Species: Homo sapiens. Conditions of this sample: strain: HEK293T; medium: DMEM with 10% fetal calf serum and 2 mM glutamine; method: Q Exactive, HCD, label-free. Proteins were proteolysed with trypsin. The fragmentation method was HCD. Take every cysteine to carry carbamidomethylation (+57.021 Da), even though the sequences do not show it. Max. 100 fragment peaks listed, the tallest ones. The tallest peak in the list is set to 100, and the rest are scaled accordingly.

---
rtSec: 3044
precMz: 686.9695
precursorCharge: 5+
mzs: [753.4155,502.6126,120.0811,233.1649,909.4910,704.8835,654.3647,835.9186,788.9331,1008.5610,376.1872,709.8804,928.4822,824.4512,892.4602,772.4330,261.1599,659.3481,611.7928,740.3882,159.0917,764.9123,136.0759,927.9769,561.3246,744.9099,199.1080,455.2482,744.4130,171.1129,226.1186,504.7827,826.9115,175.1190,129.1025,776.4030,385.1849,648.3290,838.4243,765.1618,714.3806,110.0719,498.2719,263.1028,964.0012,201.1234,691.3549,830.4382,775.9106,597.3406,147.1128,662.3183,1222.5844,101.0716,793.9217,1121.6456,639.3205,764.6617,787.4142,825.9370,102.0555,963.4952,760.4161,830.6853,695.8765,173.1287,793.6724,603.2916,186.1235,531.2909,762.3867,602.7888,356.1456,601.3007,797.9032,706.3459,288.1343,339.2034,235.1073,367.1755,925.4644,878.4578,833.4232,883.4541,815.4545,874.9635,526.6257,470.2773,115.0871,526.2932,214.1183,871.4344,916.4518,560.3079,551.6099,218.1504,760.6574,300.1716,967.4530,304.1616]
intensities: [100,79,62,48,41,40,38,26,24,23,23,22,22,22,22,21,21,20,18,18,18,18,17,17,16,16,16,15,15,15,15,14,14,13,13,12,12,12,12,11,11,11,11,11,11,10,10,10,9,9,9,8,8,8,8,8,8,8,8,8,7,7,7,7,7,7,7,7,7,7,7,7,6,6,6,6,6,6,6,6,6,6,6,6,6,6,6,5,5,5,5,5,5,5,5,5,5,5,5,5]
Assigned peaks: 175.1190 -> y1 +R | 304.1616 -> y2 +E | 531.2909 -> y4 +QV | 659.3481 -> y5 +Q | 772.4330 -> y6 +L | 909.4910 -> y7 +H | 455.2482 -> y7++ | 1008.5610 -> y8 +V | 504.7827 -> y8++ | 1121.6456 -> y9 +L | 561.3246 -> y9++ | 654.3647 -> y10++ +W | 704.8835 -> y11++ +T | 753.4155 -> y12++ +P | 502.6126 -> y12+++ | 788.9331 -> y13++ +A | 526.2932 -> y13+++ | 824.4512 -> y14++ +A | 261.1599 -> b2 +LF | 376.1872 -> b3 +D | 601.3007 -> b5 +PQ | 714.3806 -> b6 +L | 835.9186 -> b14++ | 892.4602 -> b15++ +L | 927.9769 -> b16++ +A | 963.4952 -> b17++ +A | 744.4130 -> y12-H2O++ | 815.4545 -> y14-H2O++ | 826.9115 -> b14-H2O++ | 883.4541 -> b15-H2O++ | 233.1649 -> a2 | 171.1129 -> int. PT-CO | 173.1287 -> int. SL-CO | 199.1080 -> int. PT | 201.1234 -> int. SL | 226.1186 -> int. PQ | 235.1073 -> int. FD-CO | 263.1028 -> int. FD | 288.1343 -> int. TW | 300.1716 -> int. WL | 339.2034 -> int. PQL | 356.1456 -> int. PEE | 367.1755 -> int. PTW-H2O | 385.1849 -> int. PTW | 498.2719 -> int. PTWL | 597.3406 -> int. PTWLV | 101.0716 -> imm. Q | 102.0555 -> imm. E | 110.0719 -> imm. H | 120.0811 -> imm. F | 159.0917 -> imm. W | 526.6257 -> y13+++ iso1 | 744.9099 -> y12-H2O++ iso1 | 928.4822 -> b16++ iso1 | 964.0012 -> b17++ iso1
ID: LFDPQLKEKPEEESLAAPTWLVHLQQVER, probability 99%
Mods: none
Chemical formula: C156H244N40O47
Mass error: +5.2 ppm
Bond coverage: 18 of 28